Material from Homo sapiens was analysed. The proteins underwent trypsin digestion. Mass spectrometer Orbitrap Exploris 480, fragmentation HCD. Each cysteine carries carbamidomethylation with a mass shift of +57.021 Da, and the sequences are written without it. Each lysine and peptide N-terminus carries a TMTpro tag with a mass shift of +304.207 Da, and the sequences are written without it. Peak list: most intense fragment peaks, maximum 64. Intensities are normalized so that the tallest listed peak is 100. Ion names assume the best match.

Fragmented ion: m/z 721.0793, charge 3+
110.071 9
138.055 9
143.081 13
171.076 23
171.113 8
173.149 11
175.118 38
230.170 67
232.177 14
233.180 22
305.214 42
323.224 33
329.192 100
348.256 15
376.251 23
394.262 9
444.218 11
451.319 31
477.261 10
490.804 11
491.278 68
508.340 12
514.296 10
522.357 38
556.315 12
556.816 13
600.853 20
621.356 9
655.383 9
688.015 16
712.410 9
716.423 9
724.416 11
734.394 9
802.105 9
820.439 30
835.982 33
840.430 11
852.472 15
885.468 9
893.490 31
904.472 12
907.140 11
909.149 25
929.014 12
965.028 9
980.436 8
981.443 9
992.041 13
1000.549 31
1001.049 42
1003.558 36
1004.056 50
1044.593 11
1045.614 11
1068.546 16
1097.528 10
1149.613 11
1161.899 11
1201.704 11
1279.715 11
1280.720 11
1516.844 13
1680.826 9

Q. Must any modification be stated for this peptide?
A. Nope.

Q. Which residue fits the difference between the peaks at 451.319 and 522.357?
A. Gap of 71.038 observed, consistent with residue mass 71.037 for alanine (A).

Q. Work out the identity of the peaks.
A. 305.214 -> cleaved tag, 348.256 -> a1, 376.251 -> b1, 451.319 -> y1, 490.804 -> b4(2+), 491.278 -> b2, 522.357 -> y2, 655.383 -> b7(2+), 724.416 -> y4, 820.439 -> b10(2+), 835.982 -> y10(2+), 852.472 -> y5, 893.490 -> y11(2+), 1068.546 -> y7

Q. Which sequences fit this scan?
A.
* ADGKISEQSDAK	0.99